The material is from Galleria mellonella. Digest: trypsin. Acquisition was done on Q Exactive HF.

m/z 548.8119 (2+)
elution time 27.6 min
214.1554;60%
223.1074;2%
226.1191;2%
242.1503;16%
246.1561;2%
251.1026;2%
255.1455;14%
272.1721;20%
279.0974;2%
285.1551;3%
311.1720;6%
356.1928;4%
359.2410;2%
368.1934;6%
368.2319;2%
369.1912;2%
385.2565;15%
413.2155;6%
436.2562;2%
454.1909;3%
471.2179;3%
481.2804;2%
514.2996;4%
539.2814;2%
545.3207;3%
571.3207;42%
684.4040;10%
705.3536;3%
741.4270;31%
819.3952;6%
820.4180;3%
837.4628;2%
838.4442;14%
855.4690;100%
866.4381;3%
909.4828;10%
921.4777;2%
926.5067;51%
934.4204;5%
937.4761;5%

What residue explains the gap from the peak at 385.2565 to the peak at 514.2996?
The residue mass of glutamate (E) is 129.0426, which matches the gap of 129.0431.

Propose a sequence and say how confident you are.
(+57.02)-LANGLGEIPR, probability 85%; something else, probability 15%

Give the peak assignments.
  214.1554 a(2)
  242.1503 b(2)
  255.1455 y(2)-17
  272.1721 y(2)
  285.1551 internal NGL
  356.1928 b(3)
  368.2319 y(3)-17
  385.2565 y(3)
  413.2155 b(4)
  514.2996 y(4)
  571.3207 y(5)
  684.4040 y(6)
  741.4270 y(7)
  837.4628 y(8)-18
  838.4442 y(8)-17
  855.4690 y(8)
  909.4828 y(9)-17
  926.5067 y(9)

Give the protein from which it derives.
Arylphorin (LOC113516268, Q24995), residues 282 to 291.